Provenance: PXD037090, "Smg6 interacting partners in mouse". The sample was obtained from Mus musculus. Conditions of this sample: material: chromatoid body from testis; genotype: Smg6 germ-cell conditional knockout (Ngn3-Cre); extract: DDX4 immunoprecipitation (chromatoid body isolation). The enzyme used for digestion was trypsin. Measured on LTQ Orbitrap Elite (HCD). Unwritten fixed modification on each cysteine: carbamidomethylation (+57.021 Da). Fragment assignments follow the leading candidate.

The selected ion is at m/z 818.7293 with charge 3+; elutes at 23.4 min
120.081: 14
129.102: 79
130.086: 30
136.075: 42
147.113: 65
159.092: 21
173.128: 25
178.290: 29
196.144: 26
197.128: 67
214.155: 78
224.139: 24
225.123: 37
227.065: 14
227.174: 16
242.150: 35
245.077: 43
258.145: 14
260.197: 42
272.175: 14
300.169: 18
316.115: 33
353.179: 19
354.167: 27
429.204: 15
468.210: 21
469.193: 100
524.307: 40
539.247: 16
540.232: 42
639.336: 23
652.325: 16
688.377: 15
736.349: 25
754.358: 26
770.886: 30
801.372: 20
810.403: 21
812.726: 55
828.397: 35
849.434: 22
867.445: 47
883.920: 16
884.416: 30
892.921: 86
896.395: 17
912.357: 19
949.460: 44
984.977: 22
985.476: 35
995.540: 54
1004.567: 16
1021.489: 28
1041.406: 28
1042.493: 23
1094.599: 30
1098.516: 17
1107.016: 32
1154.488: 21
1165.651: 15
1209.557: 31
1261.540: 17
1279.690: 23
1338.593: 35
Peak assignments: 147.11: y1; 260.20: y2; 524.31: y4; 639.34: y5; 754.36: y6; 867.45: y7; 995.54: y8; 1094.60: y9; 1165.65: y10; 1279.69: y11; 770.89: y13²⁺; 828.40: y14²⁺; 892.92: y15²⁺; 949.46: y16²⁺; 984.98: y17²⁺; 1042.49: y18²⁺; 1107.02: y19²⁺; 242.15: b2; 129.10: y1-H2O; 130.09: y1-NH3; 736.35: y6-H2O; 849.43: y7-H2O; 883.92: y15-H2O²⁺; 884.42: y15-NH3²⁺; 1098.52: y19-NH3²⁺; 224.14: b2-H2O; 225.12: b2-NH3; 353.18: b3-H2O; 354.17: b3-NH3; 468.21: b4-H2O; 469.19: b4-NH3; 539.25: b5-H2O; 540.23: b5-NH3; 652.33: b6-H2O; 896.40: b8-H2O; 214.16: a2; 812.73: precursor-H2O³⁺; 227.07: int. ED-H2O; 245.08: int. ED; 316.12: int. EDA; 136.08: imm. Y; 985.48: y17²⁺ iso1
Assignment: QLEDAIEDCTNAVKLDDTYIK
Chance of being right: 0.99
Monoisotopic mass: 2453.1632 Da
Intensity explained: 75%
Bond coverage: 17 of 20
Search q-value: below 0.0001